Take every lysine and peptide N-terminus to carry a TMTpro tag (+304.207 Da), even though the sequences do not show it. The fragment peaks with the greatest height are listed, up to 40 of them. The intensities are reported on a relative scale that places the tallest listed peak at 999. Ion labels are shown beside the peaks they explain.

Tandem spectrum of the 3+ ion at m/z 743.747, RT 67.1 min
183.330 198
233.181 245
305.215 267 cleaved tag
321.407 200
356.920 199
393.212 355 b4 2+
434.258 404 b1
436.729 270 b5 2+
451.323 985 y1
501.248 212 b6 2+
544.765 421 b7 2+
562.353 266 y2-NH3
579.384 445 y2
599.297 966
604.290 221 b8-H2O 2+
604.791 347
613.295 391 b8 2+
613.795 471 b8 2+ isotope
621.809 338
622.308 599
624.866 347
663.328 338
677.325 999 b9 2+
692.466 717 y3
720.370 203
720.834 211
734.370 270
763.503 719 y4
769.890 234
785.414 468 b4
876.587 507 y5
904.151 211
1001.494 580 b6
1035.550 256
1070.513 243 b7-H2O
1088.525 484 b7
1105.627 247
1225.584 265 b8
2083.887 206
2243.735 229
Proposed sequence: EVHDSESHQLALQK
Match probability: 99%
Competing matches: none
Chemical formula: C84[13C]14H159N23[15N]4O31 | Monoisotopic mass: 2228.2046 Da | Share of listed intensity explained: 62% | Organism: Mus musculus | Precursor neutral mass: 2228.219 Da | Order taken from the database: V2-D4

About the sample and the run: Sample species: Mus musculus. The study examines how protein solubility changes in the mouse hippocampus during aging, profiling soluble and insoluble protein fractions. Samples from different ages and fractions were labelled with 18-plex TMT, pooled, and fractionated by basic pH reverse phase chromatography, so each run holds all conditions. Experimental condition: run type: fraction series; material: hippocampus; fraction: 34. Enzyme: trypsin. Instrument used: Orbitrap Exploris 480. Fragmentation used: HCD.